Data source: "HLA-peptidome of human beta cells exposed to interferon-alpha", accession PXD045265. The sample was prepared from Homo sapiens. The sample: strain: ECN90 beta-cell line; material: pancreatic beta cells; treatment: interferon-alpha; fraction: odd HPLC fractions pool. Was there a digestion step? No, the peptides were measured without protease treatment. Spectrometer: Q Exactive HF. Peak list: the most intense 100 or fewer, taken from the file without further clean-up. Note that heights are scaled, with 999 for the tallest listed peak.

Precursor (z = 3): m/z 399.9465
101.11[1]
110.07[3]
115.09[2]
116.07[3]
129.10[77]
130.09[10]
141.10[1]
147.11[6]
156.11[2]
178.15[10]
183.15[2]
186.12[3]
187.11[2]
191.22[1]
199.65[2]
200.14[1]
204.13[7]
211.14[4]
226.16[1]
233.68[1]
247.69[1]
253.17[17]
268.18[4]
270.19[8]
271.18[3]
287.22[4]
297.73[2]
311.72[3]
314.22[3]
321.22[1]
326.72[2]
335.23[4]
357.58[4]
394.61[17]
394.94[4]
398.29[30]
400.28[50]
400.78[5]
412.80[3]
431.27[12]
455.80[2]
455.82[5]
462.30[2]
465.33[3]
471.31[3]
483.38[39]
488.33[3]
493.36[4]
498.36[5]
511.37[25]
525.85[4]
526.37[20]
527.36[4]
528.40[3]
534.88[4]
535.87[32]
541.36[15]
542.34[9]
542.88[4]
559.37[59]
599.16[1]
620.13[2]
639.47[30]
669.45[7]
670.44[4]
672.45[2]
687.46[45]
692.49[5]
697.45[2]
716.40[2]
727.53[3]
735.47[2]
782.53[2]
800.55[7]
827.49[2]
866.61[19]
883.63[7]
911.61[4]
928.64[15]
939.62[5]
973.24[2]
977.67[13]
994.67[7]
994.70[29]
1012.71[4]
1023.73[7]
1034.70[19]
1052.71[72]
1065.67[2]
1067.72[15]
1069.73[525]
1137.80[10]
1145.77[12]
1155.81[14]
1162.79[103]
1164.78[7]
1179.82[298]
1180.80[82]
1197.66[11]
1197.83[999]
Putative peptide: LRKIKARKGK
Est. probability: 0.90
Molecular formula: C53H104N20O11
Calculated monoisotopic mass: 1196.8193 Da
Precursor mass error: -1.4 ppm
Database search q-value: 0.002
From protein: Small ribosomal subunit protein eS8 (RPS8, P62241)
Position in protein: 199-208
Organism: Homo sapiens
Order not fixed by the main ion series: none
Peak annotations: {"147.11": "y1", "204.13": "y2", "488.33": "y4", "559.37": "y5", "687.46": "y6", "800.55": "y7", "928.64": "y8", "542.88": "y9++", "270.19": "b2", "398.29": "b3", "199.65": "b3++", "511.37": "b4", "639.47": "b5", "866.61": "b7", "994.70": "b8", "526.37": "b9++", "129.10": "y1-H2O", "130.09": "y1-NH3", "186.12": "y2-H2O", "187.11": "y2-NH3", "314.22": "y3-H2O", "471.31": "y4-NH3", "542.34": "y5-NH3", "670.44": "y6-NH3", "911.61": "y8-NH3", "1067.72": "y9-NH3", "253.17": "b2-NH3", "493.36": "b4-H2O", "311.72": "b5-NH3++", "692.49": "b6-H2O", "977.67": "b8-NH3", "1034.70": "b9-NH3", "483.38": "a4", "1197.83": "parent", "101.11": "imm(K)"}